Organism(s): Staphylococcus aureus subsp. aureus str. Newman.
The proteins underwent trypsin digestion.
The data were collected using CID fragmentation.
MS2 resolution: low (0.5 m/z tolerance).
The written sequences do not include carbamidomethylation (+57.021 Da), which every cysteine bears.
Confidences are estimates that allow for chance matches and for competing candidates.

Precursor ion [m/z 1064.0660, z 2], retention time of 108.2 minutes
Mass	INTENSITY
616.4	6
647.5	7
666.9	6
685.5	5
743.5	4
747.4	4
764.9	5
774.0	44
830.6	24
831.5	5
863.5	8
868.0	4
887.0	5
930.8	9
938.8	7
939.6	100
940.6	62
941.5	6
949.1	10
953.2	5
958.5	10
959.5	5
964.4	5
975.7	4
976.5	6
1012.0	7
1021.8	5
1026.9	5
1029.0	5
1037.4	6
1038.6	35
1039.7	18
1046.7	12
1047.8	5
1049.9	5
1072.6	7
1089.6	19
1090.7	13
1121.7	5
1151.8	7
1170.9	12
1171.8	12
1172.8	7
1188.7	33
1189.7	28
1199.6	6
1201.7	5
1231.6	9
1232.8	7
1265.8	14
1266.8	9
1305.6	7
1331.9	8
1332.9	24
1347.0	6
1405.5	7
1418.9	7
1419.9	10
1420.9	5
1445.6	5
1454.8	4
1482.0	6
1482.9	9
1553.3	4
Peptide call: IVYQAASENLVPVTLEMGGK(+8.01) - fairly confident
Formula: C88[13C]6H155N21[15N]2O30S
Share of listed intensity explained: 50%
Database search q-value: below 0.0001
Residues whose order the peaks leave open: I1-E8, P12-V13, T14-K20
Labelled peaks: 743.5 (y7); 939.6 (y9); 1038.6 (y10); 1151.8 (y11); 1265.8 (y12); 976.5 (b9); 1089.6 (b10); 1188.7 (b11); 949.1 (y18-H2O++); 958.5 (b9-H2O); 1072.6 (b10-NH3); 940.6 (y9 isotope); 1039.7 (y10 isotope); 1090.7 (b10 isotope); 1189.7 (b11 isotope); 1266.8 (y12 isotope)